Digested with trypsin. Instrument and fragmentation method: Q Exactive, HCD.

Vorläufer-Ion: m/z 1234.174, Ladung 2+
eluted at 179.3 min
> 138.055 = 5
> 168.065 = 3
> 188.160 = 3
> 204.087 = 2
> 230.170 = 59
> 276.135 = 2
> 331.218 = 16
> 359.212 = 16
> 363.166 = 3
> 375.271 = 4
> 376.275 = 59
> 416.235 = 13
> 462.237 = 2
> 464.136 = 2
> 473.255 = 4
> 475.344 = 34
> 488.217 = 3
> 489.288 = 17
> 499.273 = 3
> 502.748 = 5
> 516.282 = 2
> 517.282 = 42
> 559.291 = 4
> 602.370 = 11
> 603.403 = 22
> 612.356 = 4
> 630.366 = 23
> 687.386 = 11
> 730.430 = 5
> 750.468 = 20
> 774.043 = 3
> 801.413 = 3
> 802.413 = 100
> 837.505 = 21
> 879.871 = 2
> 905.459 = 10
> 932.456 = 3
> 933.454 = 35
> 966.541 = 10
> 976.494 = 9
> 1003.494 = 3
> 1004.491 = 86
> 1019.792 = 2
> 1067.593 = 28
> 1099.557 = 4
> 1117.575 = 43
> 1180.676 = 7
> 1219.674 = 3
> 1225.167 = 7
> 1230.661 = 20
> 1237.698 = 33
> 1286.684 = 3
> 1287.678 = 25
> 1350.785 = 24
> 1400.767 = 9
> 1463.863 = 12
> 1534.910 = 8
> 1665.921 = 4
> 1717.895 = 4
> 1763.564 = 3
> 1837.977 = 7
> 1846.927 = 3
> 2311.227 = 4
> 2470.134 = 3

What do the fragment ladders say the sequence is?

With a charge of 2+, the precursor at m/z 1234.174 amounts to 2466.333 Da as a neutral molecule.

Starting from water plus a proton (19.018), the y series reads from the C-terminus:
y1 376.275: +357.257 = K(+229.16)
y2 475.344: +99.069 = V
y3 603.403: +128.059 = Q
y4 750.468: +147.065 = F
y5 837.505: +87.037 = S
y6 966.541: +129.036 = E
y7 1067.593: +101.052 = T
y8 1180.676: +113.083 = L/I
y9 1237.698: +57.022 = G
y10 1350.785: +113.087 = L/I
y11 1463.863: +113.078 = L/I
y12 1534.910: +71.047 = A
Subtract the last y ion from the whole peptide (MH+): 932.43 = an unresolved gap

b ions, from the N-terminus, starting at a proton (1.007):
b1 359.212: +358.205 = E with the terminal +229.16
b2 416.235: +57.023 = G
b3 517.282: +101.047 = T
b4 630.366: +113.084 = L/I
b5 687.386: +57.020 = G
b6 802.413: +115.027 = D
b7 933.454: +131.041 = M
b8 1004.491: +71.037 = A
b9 1117.575: +113.084 = L/I
b10 1230.661: +113.086 = L/I
b11 1287.678: +57.017 = G
b12 1400.767: +113.089 = L/I
b? 1717.895: +317.128 = a gap (could be M + W, in either order)

Spectrum assigned to [+229.1629]-EGTIGDMAILGITESFQVK[+229.1629] (calc. 2466.345 Da). Telling L from I takes more than these masses.

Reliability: confident
Annotated peaks: {"230.17": "intact tag", "276.14": "internal-FQ", "331.22": "a1", "359.21": "b1", "363.17": "internal-SFQ", "376.28": "y1", "416.24": "b2", "462.24": "internal-SFQV", "475.34": "y2", "489.29": "a3", "499.27": "b3-H2O", "517.28": "b3", "602.37": "a4", "603.40": "y3", "612.36": "b4-H2O", "630.37": "b4", "687.39": "b5", "750.47": "y4", "802.41": "b6", "837.51": "y5", "905.46": "a7", "933.45": "b7", "966.54": "y6", "976.49": "a8", "1004.49": "b8", "1067.59": "y7", "1099.56": "b9-H2O", "1117.58": "b9", "1180.68": "y8", "1225.17": "precursor-H2O++", "1230.66": "b10", "1237.70": "y9", "1287.68": "b11", "1350.79": "y10", "1400.77": "b12", "1463.86": "y11", "1534.91": "y12", "1717.90": "b15", "1837.98": "y15"}